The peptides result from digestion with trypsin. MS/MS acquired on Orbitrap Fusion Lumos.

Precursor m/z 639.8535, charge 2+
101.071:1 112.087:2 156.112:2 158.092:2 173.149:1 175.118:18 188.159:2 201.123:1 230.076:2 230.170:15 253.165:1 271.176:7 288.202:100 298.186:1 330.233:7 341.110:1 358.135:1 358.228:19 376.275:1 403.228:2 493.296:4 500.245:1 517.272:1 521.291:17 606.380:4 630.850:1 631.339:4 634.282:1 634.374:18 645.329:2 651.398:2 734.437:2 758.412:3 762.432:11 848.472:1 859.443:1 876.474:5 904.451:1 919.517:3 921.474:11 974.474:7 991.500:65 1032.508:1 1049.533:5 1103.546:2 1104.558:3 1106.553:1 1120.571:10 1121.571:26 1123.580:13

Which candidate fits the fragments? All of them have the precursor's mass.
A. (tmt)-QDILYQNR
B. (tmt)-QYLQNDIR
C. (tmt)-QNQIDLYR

Answer: B

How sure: confident, 99%
Fragment ions: 101.071 is imm(Q), 112.087 is imm(R-17), 158.092 is y(1)-17, 175.118 is y(1), 230.076 is internal-ND, 230.170 is tag ion, 271.176 is y(2)-17, 288.202 is y(2), 330.233 is a(1), 358.135 is internal-QND, 358.228 is b(1), 403.228 is y(3), 493.296 is a(2), 500.245 is y(4)-17, 517.272 is y(4), 521.291 is b(2), 606.380 is a(3), 630.850 is precursor-18^2, 631.339 is precursor-17^2, 634.374 is b(3), 645.329 is y(5), 734.437 is a(4), 758.412 is y(6), 762.432 is b(4), 859.443 is b(5)-17, 876.474 is b(5), 904.451 is y(7)-17, 921.474 is y(7), 974.474 is b(6)-17, 991.500 is b(6)